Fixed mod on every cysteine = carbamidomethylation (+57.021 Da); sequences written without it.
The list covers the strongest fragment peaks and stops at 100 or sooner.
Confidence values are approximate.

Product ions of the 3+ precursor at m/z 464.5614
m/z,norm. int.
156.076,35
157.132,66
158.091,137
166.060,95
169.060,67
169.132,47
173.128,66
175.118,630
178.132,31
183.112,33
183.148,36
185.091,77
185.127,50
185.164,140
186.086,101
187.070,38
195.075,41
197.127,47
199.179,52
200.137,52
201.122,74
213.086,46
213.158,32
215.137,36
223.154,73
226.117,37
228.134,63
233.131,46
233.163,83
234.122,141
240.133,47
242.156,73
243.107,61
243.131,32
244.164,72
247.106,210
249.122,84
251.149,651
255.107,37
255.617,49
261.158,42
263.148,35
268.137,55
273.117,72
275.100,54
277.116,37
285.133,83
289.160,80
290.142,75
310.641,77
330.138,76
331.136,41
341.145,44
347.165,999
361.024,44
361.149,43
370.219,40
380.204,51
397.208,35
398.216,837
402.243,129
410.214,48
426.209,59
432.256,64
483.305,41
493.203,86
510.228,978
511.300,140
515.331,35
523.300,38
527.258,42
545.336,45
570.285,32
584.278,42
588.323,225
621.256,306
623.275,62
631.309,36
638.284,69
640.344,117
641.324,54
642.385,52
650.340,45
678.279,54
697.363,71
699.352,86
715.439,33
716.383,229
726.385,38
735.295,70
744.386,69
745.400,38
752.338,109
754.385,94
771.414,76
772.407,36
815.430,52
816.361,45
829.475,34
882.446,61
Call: LHFIEGGQYGDR (confidence 99%)
Mods: none
Formula: C62H90N18O19
Cleavages seen: 10 of 11
Residues whose order the peaks leave open: L1-H2
Labelled peaks:
347.165,y3
510.228,y4
398.216,b3
251.149,b2
175.118,y1
621.256,y5-NH3
247.106,y4-NH3^2+
511.300,b4
158.091,y1-NH3
640.344,b5
186.086,int GQ
754.385,b7
493.203,y4-NH3
285.133,int HF
233.163,int FI-CO
310.641,y5-H2O^2+
330.138,y3-NH3
290.142,y2
223.154,a2
273.117,y2-NH3
697.363,b6
735.295,y7-NH3
638.284,y5
169.060,int EG-H2O
243.107,int GGQ
882.446,b8
678.279,y6-NH3
380.204,b3-H2O
255.617,y4^2+
261.158,int FI
527.258,int HFIE
483.305,a4
370.219,a3
726.385,a7
187.070,int EG
215.137,int IE-CO
243.131,int IE

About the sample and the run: Digestion of the proteins employed trypsin. Mass spectrometer used: Q Exactive.